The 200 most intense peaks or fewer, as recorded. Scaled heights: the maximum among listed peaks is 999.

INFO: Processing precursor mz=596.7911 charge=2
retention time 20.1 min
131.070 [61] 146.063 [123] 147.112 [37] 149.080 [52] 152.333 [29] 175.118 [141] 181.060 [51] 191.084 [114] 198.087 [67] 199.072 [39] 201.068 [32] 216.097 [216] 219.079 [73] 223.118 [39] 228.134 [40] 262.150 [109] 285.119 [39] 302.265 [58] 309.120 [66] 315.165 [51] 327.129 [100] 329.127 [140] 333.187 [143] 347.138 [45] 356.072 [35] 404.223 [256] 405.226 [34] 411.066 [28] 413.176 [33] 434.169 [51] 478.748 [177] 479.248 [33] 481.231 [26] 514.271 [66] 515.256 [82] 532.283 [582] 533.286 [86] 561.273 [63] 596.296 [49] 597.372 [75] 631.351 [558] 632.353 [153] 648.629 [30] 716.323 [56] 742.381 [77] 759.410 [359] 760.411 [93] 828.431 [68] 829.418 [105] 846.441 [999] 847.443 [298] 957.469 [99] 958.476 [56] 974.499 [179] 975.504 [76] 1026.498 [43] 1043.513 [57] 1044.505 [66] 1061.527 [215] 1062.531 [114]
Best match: MSQSQVQAASR
Conf.: confident
Mods: none; Error: +0.9 ppm; Cleavages seen: 10 of 10; Protein: Chromobox protein homolog 2 (Cbx2, P30658); Position in protein: 263-273
What each peak is: 175.118 is y(1), 191.084 is a(2), 198.087 is int SQ-18, 201.068 is b(2)-18, 216.097 is int SQ, 219.079 is b(2), 228.134 is int QV, 262.150 is y(2), 315.165 is int SQV, 329.127 is b(3)-18, 333.187 is y(3), 347.138 is b(3), 404.223 is y(4), 405.226 is y(4) 13C, 434.169 is b(4), 478.748 is y(9)-18^2, 479.248 is y(9)-18^2 13C, 514.271 is y(5)-18, 515.256 is y(5)-17, 532.283 is y(5), 533.286 is y(5) 13C, 631.351 is y(6), 632.353 is y(6) 13C, 742.381 is y(7)-17, 759.410 is y(7), 760.411 is y(7) 13C, 828.431 is y(8)-18, 829.418 is y(8)-17, 846.441 is y(8), 847.443 is y(8) 13C, 957.469 is y(9)-17, 958.476 is y(9)-17 13C, 974.499 is y(9), 975.504 is y(9) 13C, 1043.513 is y(10)-18, 1044.505 is y(10)-17, 1061.527 is y(10), 1062.531 is y(10) 13C

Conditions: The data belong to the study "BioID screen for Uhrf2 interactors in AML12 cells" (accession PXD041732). The sample under study is from Mus musculus. The sample: strain: AML12; material: hepatocyte cell line cells; genotype: doxycycline-inducible Uhrf2-BioID; treatment: doxycycline + MG-132; dose: doxycycline 10 ug/ml, MG-132 5 uM; medium: DMEM, 10% FBS, 1% penicillin/streptomycin, 50 uM biotin; extract: streptavidin pull-down of biotinylated proteins. The proteins were cleaved with trypsin. The spectra were recorded on Q Exactive HF.